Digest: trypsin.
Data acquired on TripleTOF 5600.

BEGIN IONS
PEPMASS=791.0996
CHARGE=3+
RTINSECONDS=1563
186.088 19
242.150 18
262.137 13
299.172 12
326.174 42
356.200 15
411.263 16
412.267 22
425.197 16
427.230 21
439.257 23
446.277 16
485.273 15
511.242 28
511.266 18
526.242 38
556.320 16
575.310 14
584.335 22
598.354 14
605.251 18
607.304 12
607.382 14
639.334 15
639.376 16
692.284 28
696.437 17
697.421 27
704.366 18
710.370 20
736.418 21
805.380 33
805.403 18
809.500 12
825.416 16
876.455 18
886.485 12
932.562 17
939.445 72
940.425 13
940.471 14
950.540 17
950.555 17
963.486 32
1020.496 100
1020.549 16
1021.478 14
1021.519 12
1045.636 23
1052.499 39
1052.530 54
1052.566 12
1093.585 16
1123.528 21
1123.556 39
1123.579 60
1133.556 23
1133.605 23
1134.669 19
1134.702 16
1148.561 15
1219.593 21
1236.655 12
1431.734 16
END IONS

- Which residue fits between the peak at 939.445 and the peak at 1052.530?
  Peak-to-peak difference 113.085; matches leucine or isoleucine (L/I), residue mass 113.084.

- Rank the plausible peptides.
  ANPDIIPSLLTLALNDAITYDK, firm

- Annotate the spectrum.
  b2+ at 186.088, y2+ at 262.137, internal-ALN at 299.172, y3+ at 425.197, b5+ at 511.242, y4+ at 526.242, b6-NH3+ at 607.304, y5+ at 639.334, b7-NH3+ at 704.366, y6+ at 710.370, y8+ at 939.445, y9+ at 1052.530, y20++ at 1093.585, y10+ at 1123.556, y11+ at 1236.655

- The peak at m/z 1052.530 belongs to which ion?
  The peak at m/z 1052.530 belongs to y9+, i.e. the last 9 residues (LNDAITYDK), charge 1+.

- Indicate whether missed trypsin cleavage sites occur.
  No, none.

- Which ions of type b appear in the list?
  b2 and b5.

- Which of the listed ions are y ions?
  y2, y3, y4, y5, y6, y8, y9, y10, y11 and y20.